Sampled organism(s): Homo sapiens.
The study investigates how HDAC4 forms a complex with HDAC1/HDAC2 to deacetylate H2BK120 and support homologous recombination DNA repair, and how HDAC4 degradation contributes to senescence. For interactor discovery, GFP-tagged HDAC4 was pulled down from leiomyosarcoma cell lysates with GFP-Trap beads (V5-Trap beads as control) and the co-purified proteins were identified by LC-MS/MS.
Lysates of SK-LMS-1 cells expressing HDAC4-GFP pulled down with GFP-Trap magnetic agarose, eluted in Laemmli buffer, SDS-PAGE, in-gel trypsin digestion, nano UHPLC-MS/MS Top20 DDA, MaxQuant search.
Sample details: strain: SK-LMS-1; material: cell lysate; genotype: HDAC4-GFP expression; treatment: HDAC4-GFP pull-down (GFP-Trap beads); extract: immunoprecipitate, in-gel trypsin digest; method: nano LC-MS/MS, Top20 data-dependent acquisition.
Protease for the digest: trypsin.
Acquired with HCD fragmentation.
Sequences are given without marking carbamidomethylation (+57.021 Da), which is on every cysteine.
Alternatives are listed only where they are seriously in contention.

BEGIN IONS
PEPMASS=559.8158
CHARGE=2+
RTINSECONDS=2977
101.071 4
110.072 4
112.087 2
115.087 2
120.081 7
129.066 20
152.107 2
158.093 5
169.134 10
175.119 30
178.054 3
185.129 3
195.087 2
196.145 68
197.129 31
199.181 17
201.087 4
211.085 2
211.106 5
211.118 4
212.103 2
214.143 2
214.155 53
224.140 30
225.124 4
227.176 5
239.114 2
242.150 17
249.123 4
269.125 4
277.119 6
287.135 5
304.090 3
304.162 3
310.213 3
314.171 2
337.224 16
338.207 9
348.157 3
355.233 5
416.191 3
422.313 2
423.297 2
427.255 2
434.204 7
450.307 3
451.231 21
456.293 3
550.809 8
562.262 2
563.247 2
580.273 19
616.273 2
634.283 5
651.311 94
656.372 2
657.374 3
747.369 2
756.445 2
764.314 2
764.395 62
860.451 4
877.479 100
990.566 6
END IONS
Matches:
* QILIAEFQ[Deamidated]R (99%)
Theoretical neutral mass: 1117.6132 Da | Matched intensity: 75% | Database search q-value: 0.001 | Source protein: Histone deacetylase 4 (HDAC4, P56524) | Taxon: Homo sapiens | Observed mass: 1117.617 Da | Residues whose order the peaks leave open: none
Interpreted peaks: a1+ (101.071), imm(R-NH3) (112.087), imm(F) (120.081), y1-NH3+ (158.093), y1+ (175.119), internal IA (185.129), internal IL-CO (199.181), internal AE (201.087), a2+ (214.155), b2-H2O+ (224.140), b2-NH3+ (225.124), internal IL (227.176), b2+ (242.150), internal EF-CO (249.123), internal EF (277.119), y2-NH3+ (287.135), y2+ (304.162), internal IAE (314.171), b3-H2O+ (337.224), b3-NH3+ (338.207), internal AEF (348.157), b3+ (355.233), internal LIAE (427.255), y3-NH3+ (434.204), b4-H2O+ (450.307), y3+ (451.231), precursor-H2O++ (550.809), y4-H2O+ (562.262), y4-NH3+ (563.247), y4+ (580.273), y5-NH3+ (634.283), y5+ (651.311), y6-NH3+ (747.369), y6+ (764.395), y7-NH3+ (860.451), y7+ (877.479), y8+ (990.566)